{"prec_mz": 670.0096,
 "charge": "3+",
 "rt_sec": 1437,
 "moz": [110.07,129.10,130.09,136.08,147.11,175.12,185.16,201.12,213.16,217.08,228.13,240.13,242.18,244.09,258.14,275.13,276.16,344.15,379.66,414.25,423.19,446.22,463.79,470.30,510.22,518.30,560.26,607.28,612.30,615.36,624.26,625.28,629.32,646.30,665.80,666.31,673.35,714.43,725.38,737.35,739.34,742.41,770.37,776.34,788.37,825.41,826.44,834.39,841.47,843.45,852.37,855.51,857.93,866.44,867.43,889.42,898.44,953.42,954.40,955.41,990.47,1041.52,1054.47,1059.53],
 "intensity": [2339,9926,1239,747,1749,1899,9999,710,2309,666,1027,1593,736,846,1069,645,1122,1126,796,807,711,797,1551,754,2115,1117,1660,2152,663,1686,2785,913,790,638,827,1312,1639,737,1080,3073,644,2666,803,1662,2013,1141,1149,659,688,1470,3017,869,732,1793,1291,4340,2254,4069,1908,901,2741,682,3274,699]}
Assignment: VLKEKDQLTTDLNSM[Oxidation]EK
Certainty: near certain, 99%
Not ruled out: none
Modifications: oxidation on M15 | Elemental formula: C84H146N22O32S | Explained intensity: 63% | Bond coverage: 12 of 16 | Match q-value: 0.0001 | Protein match: Transforming acidic coiled-coil-containing protein 3 (TACC3, Q9Y6A5) | Location: 704-720 | Organism: Homo sapiens | Order not fixed by the main ion series: V1-L2, K5-Q7, M15-E16
Explained peaks: y1 = 147.11, y3 = 423.19, y4 = 510.22, y5 = 624.26, y6 = 737.35, y7 = 852.37, y8 = 953.42, y9 = 1054.47, y14 2+ = 834.39, y15 2+ = 898.44, b2 = 213.16, b4 = 470.30, b7 = 841.47, y1-H2O = 129.10, y1-NH3 = 130.09, y2-H2O = 258.14, y4-CH4SO = 446.22, y5-CH4SO = 560.26, y6-CH4SO = 673.35, y7-CH4SO = 788.37, y9-CH4SO = 990.47, y15-CH4SO 2+ = 866.44, y15-H2O 2+ = 889.42, b15-H2O 2+ = 857.93, a2 = 185.16, internal TD = 217.08, internal LN = 228.13, internal LK = 242.18, internal DQ = 244.09

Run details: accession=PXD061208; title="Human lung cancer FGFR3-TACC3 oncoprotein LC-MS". The origin of the sample is Homo sapiens. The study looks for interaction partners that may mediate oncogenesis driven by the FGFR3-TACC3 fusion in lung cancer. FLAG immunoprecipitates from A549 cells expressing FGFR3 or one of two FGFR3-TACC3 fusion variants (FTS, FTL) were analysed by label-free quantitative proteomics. Enzymatic digestion was performed using trypsin. The peptide ions were fragmented by HCD; the mass spectrometer was Orbitrap Exploris 480.